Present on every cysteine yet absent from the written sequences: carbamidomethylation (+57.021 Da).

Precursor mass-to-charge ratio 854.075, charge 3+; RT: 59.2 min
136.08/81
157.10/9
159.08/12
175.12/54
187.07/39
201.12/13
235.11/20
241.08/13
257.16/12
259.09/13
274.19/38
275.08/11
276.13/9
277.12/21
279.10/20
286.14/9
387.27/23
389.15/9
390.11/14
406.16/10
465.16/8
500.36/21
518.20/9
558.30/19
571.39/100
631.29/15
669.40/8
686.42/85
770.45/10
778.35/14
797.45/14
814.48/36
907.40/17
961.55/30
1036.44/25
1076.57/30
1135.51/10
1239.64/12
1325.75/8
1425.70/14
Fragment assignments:
175.12 → y1
274.19 → y2
387.27 → y3
500.36 → y4
571.39 → y5
686.42 → y6
814.48 → y7
961.55 → y8
1076.57 → y9
1239.64 → y10
1425.70 → y12
518.20 → b4
631.29 → b5
778.35 → b6
907.40 → b7
1036.44 → b8
1135.51 → b9
257.16 → y2-NH3
669.40 → y6-NH3
797.45 → y7-NH3
157.10 → int(VG)
159.08 → int(GE-CO)
187.07 → int(GE)
241.08 → int(EE-H2O)
259.09 → int(EE)
275.08 → int(NC)
276.13 → int(FQ)
277.12 → int(FE)
279.10 → int(YD)
286.14 → int(EVG)
389.15 → int(CDL)
390.11 → int(NCD)
406.16 → int(FEE)
465.16 → int(GEYD)
136.08 → immonium Y
Interpretation: KNCDLFEEVGEYDFQN[Deamidated]ALIVR - high
Modifications: deamidation on N16
Formula: C113H170N28O38S
Theoretical neutral mass: 2559.1952 Da
Bonds covered: 16 of 20
Source protein: Albumin (ALB, P35747)
Protein positions: 413-433
Taxon: Equus caballus
Precursor neutral mass: 2559.203 Da

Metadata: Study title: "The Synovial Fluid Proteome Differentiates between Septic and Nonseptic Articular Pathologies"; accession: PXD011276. The sample was obtained from Equus caballus. The sample: material: synovial fluid; health: osteochondrosis; extract: ProteoMiner low-abundance protein enrichment, on-bead tryptic digest. The digestion used trypsin. MS used: Q Exactive.